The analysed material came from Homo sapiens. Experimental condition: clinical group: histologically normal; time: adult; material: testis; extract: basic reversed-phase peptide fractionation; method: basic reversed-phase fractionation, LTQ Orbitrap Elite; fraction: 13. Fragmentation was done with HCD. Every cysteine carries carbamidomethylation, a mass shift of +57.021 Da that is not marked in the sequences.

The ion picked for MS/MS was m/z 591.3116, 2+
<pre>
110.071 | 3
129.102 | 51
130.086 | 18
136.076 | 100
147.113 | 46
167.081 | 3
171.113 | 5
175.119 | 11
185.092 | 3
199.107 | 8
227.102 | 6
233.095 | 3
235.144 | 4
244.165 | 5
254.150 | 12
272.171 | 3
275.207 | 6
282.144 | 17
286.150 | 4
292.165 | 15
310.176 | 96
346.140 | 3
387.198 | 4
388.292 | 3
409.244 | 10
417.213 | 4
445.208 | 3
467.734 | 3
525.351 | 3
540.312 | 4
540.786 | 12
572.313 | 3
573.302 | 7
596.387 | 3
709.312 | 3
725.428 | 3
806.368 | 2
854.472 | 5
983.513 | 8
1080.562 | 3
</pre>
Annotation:
- y1, 147.113
- y2, 275.207
- y3, 388.292
- y4, 525.351
- y5, 596.387
- y6, 725.428
- y7, 854.472
- y8, 983.513
- y9, 1080.562
- y9^2, 540.786
- b2, 199.107
- y1-H2O, 129.102
- y1-NH3, 130.086
- b8-H2O^2, 445.208
- a2, 171.113
- imm(H), 110.071
Top hit: TPEEEAHLKK, probability 99%
PTMs: none; Calculated monoisotopic mass: 1180.6088 Da; Precursor mass error: -0.1 ppm; Explained intensity: 36%; Bonds covered: 9 of 9; Species: Homo sapiens; Residues the ladder does not order: none